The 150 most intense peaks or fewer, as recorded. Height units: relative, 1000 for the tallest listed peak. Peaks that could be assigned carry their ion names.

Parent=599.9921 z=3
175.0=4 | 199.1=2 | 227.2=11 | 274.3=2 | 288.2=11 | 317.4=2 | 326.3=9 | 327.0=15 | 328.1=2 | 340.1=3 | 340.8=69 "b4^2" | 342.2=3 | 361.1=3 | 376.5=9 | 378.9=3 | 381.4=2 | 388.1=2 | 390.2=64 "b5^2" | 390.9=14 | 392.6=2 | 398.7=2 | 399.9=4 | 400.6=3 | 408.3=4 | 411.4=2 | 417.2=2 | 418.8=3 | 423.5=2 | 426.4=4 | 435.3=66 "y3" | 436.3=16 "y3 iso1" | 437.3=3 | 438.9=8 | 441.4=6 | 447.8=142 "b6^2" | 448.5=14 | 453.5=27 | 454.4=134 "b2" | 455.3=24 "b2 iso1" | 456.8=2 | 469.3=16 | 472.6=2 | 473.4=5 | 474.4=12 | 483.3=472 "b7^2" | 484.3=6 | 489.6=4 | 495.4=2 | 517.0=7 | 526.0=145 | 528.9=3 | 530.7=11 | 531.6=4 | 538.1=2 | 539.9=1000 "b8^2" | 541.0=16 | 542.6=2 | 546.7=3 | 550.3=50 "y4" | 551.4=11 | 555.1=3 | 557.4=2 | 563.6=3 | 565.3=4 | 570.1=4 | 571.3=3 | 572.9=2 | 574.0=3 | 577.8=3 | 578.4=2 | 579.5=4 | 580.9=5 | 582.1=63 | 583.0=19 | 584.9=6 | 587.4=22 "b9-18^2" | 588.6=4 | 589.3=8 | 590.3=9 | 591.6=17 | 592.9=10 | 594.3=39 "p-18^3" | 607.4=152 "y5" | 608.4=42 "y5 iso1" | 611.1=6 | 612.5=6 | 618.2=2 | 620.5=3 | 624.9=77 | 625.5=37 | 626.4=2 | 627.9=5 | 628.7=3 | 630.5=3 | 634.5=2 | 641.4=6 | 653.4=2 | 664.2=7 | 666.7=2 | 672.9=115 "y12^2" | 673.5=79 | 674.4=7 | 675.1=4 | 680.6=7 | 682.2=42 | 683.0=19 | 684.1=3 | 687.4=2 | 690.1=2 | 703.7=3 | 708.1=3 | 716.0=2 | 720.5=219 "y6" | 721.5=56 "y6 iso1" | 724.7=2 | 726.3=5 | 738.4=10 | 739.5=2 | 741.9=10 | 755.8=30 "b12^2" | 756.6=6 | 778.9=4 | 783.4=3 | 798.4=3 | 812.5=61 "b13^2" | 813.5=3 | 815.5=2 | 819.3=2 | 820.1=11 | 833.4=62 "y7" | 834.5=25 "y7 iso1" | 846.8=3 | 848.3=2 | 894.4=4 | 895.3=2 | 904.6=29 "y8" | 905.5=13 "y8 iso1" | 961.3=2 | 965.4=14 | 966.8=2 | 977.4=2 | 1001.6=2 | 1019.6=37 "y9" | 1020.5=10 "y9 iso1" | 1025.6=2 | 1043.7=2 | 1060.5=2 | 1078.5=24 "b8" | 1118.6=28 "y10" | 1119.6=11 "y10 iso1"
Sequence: [TMT6plex]-SHPEVDALIGDFLR
How sure: very strong, 99%
Close rivals: none close
Mods: a TMT 6/10/11-plex tag on the N-terminus; Molecular formula: C78[13C]4H129N20[15N]O24; Calculated mass: 1796.9624 Da; Precursor error: -4.4 ppm; Intensity explained: 74%; Cleavages seen: 11 of 13; Neutral mass: 1796.954 Da; Residues whose order the peaks leave open: S1-H2, P3-E4

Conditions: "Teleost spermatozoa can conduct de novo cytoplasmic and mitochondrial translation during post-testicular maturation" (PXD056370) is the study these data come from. Sample species: Sparus aurata. The study asks whether gilthead seabream spermatozoa synthesise proteins during post-testicular maturation. Germ cells and spermatozoa at successive stages (testicular haploid germ cells, intratesticular, excurrent duct and ejaculated sperm) were compared by TMT quantitative proteomics, complemented by in vitro incubation, motility assays and polysome profiling. The digestion used trypsin. Fragmentation method: CID. Expect fragment mass errors of up to 0.5 m/z.